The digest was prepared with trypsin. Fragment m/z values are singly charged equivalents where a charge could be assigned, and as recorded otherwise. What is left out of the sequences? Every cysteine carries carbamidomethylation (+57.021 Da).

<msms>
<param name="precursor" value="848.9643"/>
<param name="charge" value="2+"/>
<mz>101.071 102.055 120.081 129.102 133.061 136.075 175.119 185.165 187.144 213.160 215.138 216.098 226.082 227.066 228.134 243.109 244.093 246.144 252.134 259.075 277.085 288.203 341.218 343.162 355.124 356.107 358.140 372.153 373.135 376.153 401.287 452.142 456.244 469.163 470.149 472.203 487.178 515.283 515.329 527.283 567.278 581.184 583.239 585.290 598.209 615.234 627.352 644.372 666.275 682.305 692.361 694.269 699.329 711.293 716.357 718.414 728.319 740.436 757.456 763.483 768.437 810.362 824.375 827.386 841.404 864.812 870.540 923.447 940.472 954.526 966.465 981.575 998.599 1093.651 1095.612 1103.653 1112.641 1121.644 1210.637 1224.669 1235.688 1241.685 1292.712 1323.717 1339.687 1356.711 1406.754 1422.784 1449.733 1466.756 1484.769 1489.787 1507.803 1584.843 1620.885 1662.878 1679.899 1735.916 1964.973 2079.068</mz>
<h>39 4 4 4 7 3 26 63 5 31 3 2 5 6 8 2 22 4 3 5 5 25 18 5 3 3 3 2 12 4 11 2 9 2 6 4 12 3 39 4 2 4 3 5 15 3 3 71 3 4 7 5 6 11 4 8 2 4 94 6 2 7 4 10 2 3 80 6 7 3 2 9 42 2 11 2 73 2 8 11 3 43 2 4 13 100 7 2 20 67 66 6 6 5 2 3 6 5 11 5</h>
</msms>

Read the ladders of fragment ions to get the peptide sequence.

Taking the precursor at m/z 848.9643 with its charge of 2+, we get a neutral mass of 1695.914 Da.

y ladder from the C-terminus, baseline water + proton = 19.018:
y1 175.119: +156.101 = R
y2 288.203: +113.084 = L/I
y3 401.287: +113.084 = L/I
y4 515.329: +114.042 = N
y5 644.372: +129.043 = E
y6 757.456: +113.084 = L/I
y7 870.540: +113.084 = L/I
y8 998.599: +128.059 = Q
y9 1112.641: +114.042 = N
y10 1241.685: +129.044 = E
y11 1356.711: +115.026 = D
y12 1484.769: +128.058 = Q
MH+ - last y ion: 212.15 = possibly L/I + V

From a start of one proton (1.007), the b ions read from the N-terminal end:
b2 213.160: +212.153 = possibly L/I + V
b3 341.218: +128.058 = Q
b4 456.244: +115.026 = D
b5 585.290: +129.046 = E
b6 699.329: +114.039 = N
b7 827.386: +128.057 = Q
b8 940.472: +113.086 = L/I

From these steps alone: [212.153 Da]QDENQLLENLLR. L = Leu or Ile.

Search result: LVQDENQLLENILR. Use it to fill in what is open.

212.153 Da is LV, whose residues add up to 212.152.
Whole peptide: calculated 1695.916 Da, measured 1695.914.

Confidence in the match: 99%
Fragment matches: y1 (175.119), y2 (288.203), y3 (401.287), y4 (515.329), y5 (644.372), y6 (757.456), y7 (870.540), y8 (998.599), y9 (1112.641), y10 (1241.685), y11 (1356.711), y12 (1484.769), b2 (213.160), b3 (341.218), b4 (456.244), b5 (585.290), b6 (699.329), b7 (827.386), b8 (940.472), y6-NH3 (740.436), y8-NH3 (981.575), y9-NH3 (1095.612), y11-NH3 (1339.687), y12-H2O (1466.756), b5-H2O (567.278), b6-NH3 (682.305), b7-NH3 (810.362), b8-NH3 (923.447), a2 (185.165), internal QD-CO (216.098), internal VQ (228.134), internal NQ (243.109), internal QD (244.093), internal VQD (343.162), internal QDE-H2O (355.124), internal ENQ (372.153), internal QDE (373.135), internal VQDE (472.203), internal QDEN (487.178), Q immonium (101.071), E immonium (102.055)